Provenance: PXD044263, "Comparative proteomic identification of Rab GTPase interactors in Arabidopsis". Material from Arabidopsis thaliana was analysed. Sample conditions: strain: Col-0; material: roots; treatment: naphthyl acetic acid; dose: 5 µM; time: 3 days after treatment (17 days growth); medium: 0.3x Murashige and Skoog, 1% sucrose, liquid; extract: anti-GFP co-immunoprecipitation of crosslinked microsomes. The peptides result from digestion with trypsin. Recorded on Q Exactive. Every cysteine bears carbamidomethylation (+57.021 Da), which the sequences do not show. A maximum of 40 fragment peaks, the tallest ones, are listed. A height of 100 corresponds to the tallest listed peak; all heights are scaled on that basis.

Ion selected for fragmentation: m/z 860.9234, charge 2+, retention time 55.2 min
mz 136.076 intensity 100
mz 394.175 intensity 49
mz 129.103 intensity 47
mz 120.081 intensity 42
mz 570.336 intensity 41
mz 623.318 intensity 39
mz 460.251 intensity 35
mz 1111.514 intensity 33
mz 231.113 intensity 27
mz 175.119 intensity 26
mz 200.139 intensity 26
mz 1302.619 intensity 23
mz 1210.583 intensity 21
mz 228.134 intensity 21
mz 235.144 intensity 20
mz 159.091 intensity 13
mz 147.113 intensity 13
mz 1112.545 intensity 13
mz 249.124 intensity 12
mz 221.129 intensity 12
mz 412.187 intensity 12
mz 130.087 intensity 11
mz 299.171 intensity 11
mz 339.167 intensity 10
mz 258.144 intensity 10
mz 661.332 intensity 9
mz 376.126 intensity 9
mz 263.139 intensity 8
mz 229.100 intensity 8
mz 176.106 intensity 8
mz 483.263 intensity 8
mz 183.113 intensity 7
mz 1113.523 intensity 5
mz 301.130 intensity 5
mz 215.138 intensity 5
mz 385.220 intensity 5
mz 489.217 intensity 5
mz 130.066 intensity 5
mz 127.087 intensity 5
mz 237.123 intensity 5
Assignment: FTYVVSCQIYGQQK
Assignment confidence: 0.99
Chemical formula: C78H117N19O23S
Precursor mass error: +1.9 ppm
Matched intensity: 66%
Bonds covered: 7 of 13
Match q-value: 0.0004
Measured neutral mass: 1719.832 Da
Residues the ladder does not order: F1-T2, S6-I9, G11-Q13
Explained peaks: 147.113 = y1, 460.251 = y4, 623.318 = y5, 1111.514 = y9, 1210.583 = y10, 249.124 = b2, 412.187 = b3, 129.103 = y1-18, 130.087 = y1-17, 258.144 = y2-17, 385.220 = y3-18, 231.113 = b2-18, 394.175 = b3-18, 221.129 = a2, 235.144 = int YV-28, 263.139 = int YV, 376.126 = int SCQ, 120.081 = Imm-F, 136.076 = Imm-Y